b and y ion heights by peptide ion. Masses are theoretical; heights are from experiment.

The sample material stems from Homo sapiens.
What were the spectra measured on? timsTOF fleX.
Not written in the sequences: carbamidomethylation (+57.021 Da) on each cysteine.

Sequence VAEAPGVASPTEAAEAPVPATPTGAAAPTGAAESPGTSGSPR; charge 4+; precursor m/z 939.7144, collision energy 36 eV
272.172/669 (y2)
300.155/760 (b3)
359.204/495 (y3)
371.193/430 (b4)
416.225/421 (y4)
503.257/372 (y5)
525.267/289 (b6)
604.305/586 (y6)
624.335/834 (b7)
661.326/372 (y7)
686.329/595 (y15^2)
695.372/405 (b8)
721.847/372 (y16^2)
757.366/462 (y17^2)
758.379/520 (y8)
782.404/405 (b9)
845.411/999 (y9)
920.445/495 (y21^2)
974.454/116 (y10)
1045.491/421 (y11)
1055.014/471 (y24^2)
1109.547/281 (b12)
1116.528/74 (y12)
1153.075/586 (y26^2)
1173.549/157 (y13)
1188.593/74 (y27^2)
1251.622/479 (b14)
1371.650/636 (y15)
1451.701/91 (b16)

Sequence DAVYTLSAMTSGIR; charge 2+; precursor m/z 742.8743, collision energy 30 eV
286.140/371 (b3)
345.224/726 (y3)
432.257/528 (y4)
449.203/405 (b4)
533.304/553 (y5)
550.251/553 (b5)
663.335/636 (b6)
664.345/619 (y6)
735.382/446 (y7)
750.367/710 (b7)
821.404/586 (b8)
822.414/999 (y8)
935.498/339 (y9)
1036.546/636 (y10)
1053.492/248 (b10)
1199.609/182 (y11)

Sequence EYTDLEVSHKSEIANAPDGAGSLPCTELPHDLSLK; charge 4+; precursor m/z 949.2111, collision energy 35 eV
356.703/110 (y6^2)
405.229/548 (y7^2)
461.771/999 (y8^2)
622.272/950 (b5)
705.358/816 (y12^2)
766.367/950 (b13^2)
809.452/475 (y7)
850.383/305 (b7)
894.426/877 (b16^2)
922.536/439 (y8)
1003.996/767 (y19^2)
1096.536/767 (y21^2)
1409.709/280 (y12)

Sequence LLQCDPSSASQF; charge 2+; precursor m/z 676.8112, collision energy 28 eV
294.145/89 (y2)
355.234/250 (b3)
381.177/544 (y3)
452.214/410 (y4)
539.246/455 (y5)
630.292/999 (b5)
723.331/428 (y7)
727.344/803 (b6)
814.376/419 (b7)
838.358/856 (y8)
901.408/303 (b8)
972.445/714 (b9)
1059.478/464 (b10)
1126.447/98 (y10)
1187.536/277 (b11)

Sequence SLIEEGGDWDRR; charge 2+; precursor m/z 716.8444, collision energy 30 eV
314.207/388 (b3)
331.220/764 (y2)
572.293/670 (b5)
632.326/999 (y4)
686.336/599 (b7)
801.362/353 (b8)
861.396/717 (y7)
990.439/447 (y8)
1102.469/106 (b10)
1119.481/106 (y9)
1258.570/247 (b11)